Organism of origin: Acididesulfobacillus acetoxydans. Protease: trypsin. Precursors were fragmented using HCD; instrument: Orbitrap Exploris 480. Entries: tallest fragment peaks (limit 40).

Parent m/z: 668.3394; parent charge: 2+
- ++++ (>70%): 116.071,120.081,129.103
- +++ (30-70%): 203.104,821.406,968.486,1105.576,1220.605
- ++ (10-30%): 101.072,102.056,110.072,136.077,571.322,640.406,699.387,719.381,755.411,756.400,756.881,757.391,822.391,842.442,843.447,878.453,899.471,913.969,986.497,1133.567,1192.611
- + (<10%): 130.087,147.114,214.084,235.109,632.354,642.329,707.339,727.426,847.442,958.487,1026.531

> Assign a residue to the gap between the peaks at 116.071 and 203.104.
The gap equals 87.033 and corresponds to serine (S), which has a residue mass of 87.032.

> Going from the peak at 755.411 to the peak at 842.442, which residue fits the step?
Here the gap is 87.031, a match for serine (S) with its residue mass of 87.032.

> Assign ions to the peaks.
102.06 a1 | 116.07 y1 | 120.08 imm(F) | 203.10 y2 | 235.11 internal SF | 642.33 b5 | 755.41 b6 | 842.44 b7 | 899.47 b8 | 968.49 b9-H2O | 986.50 b9 | 1105.58 a10 | 1133.57 b10 | 1192.61 a11 | 1220.61 b11

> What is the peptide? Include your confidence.
ERLENLSGSFSP (90%)

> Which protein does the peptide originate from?
Uncharacterized protein (DEACI_0346, A0A8S0X0A2), residues 391 to 402.

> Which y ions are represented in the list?
y1 and y2.

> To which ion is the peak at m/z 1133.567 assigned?
m/z 1133.567, ion b10, the first 10 residues (ERLENLSGSF), charge 1+.

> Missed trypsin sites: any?
Yes; the enzyme missed 1, after R2.